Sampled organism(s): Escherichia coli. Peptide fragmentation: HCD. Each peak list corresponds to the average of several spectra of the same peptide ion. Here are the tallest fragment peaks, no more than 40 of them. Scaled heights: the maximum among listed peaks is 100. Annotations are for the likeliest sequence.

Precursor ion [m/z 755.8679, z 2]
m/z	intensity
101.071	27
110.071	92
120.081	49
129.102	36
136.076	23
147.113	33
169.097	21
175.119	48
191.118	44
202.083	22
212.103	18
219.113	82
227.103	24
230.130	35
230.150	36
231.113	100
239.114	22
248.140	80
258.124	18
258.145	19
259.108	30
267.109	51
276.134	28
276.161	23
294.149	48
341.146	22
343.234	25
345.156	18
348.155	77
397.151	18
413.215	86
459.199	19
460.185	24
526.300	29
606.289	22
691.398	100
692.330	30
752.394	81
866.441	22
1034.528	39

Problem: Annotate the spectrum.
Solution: Imm-H at 110.071 | y(3) at 413.215 | y(6) at 752.394 | a(2) at 248.140 | int(HE) at 267.109 | Imm-F at 120.081 | y(9) at 1034.528 | y(1)-H2O at 129.102 | y(1) at 147.113 | b(2)-NH3 at 259.108 | y(4) at 526.300 | b(2) at 276.134 | a(1) at 101.071 | int(PE) at 227.103 | b(4)-NH3 at 460.185 | int(SN) at 202.083 | int(PEIHE) at 606.289 | int(NPE) at 341.146 | int(HE-CO) at 239.114 | y(7) at 866.441 | int(PA) at 169.097 | y(2)-H2O at 258.145 | b(4)-H2O at 459.199 | int(NP) at 212.103 | b(3)-H2O at 345.156 | b(2)-H2O at 258.124

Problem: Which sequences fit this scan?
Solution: QFSNPANPEIHEK [near certain]